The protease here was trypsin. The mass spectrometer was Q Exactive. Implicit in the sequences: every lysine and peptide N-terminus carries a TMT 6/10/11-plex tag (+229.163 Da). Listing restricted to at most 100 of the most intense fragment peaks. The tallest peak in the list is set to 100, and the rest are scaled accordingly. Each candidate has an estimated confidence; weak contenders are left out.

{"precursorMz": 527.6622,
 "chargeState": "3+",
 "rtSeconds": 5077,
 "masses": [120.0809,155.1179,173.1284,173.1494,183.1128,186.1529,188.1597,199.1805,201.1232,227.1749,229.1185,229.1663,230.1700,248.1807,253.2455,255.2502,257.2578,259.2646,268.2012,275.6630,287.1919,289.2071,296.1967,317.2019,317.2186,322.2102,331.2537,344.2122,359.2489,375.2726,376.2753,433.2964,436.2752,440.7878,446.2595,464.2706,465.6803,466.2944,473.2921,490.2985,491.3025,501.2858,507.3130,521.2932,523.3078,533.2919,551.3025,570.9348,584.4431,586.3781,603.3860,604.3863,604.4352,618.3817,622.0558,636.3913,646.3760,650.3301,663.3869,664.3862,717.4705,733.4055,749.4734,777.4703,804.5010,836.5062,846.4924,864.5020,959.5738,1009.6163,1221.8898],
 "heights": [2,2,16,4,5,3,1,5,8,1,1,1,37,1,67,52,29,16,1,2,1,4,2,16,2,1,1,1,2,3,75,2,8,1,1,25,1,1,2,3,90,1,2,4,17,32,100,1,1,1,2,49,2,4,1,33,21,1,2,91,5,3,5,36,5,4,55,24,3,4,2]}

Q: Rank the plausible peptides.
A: SFSLLSLIDK
Probability correct: 0.99

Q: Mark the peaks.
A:
* 376.2753 = y1
* 491.3025 = y2
* 604.3863 = y3
* 717.4705 = y4
* 804.5010 = y5
* 317.2019 = b1
* 464.2706 = b2
* 551.3025 = b3
* 664.3862 = b4
* 777.4703 = b5
* 864.5020 = b6
* 359.2489 = y1-NH3
* 473.2921 = y2-H2O
* 586.3781 = y3-H2O
* 446.2595 = b2-H2O
* 533.2919 = b3-H2O
* 646.3760 = b4-H2O
* 846.4924 = b6-H2O
* 959.5738 = b7-H2O
* 289.2071 = a1
* 436.2752 = a2
* 523.3078 = a3
* 636.3913 = a4
* 749.4734 = a5
* 836.5062 = a6
* 173.1284 = SL-CO internal
* 183.1128 = SL-H2O internal
* 199.1805 = LL-CO internal
* 201.1232 = SL internal
* 227.1749 = LL internal
* 229.1185 = ID internal
* 120.0809 = imm(F)
* 230.1700 = tag ion